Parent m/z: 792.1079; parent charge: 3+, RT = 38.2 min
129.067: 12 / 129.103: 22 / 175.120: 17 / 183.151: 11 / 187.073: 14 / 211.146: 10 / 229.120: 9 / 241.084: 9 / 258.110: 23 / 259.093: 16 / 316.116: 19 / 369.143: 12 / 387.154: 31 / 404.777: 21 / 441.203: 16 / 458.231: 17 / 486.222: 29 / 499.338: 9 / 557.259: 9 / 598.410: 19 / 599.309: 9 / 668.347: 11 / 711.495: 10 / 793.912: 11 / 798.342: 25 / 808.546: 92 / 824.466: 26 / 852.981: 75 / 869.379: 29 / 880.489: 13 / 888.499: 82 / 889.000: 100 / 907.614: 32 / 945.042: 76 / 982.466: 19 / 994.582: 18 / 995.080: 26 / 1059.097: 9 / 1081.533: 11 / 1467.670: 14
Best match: AGEEVIAGPERENDVPLVVRPK
Assignment confidence: 0.99
Cleavages seen: 12 of 21 | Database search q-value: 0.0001 | Source protein: G-protein coupled receptor-associated sorting protein 2 (GPRASP2, Q96D09) | Taxon: Homo sapiens | Neutral mass: 2373.302 Da | Residues whose order the peaks leave open: A1-G2, P9-D14, V19-K22
Peak annotations:
y16++ iso1 889.000
y7 808.546
y16++ 888.499
y17++ 945.042
y15++ 852.981
y8 907.614
b4 387.154
b5 486.222
y18++ iso1 995.080
y14++ 824.466
b3 258.110
y1-H2O 129.103
y7++ 404.777
internal-GEE 316.116
y5 598.410
y18++ 994.582
a5 458.231
internal-EE 259.093
internal-GE 187.073
b14 1467.670
b2 129.067
b4-H2O 369.143
internal-PL-CO 183.151
internal-PL 211.146
y6 711.495
y4 499.338
internal-EE-H2O 241.084
internal-EV 229.120
y19++ 1059.097
b6 599.309

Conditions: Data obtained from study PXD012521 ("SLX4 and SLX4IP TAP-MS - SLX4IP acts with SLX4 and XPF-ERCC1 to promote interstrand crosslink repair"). This sample is of Homo sapiens origin. Experimental condition: strain: HEK293T; material: cells; genotype: stable expression of C-terminal SFB-tagged SLX4IP; treatment: untreated; extract: tandem affinity purification (streptavidin and S-protein beads). Proteins were digested with trypsin. Measured on Q Exactive (HCD).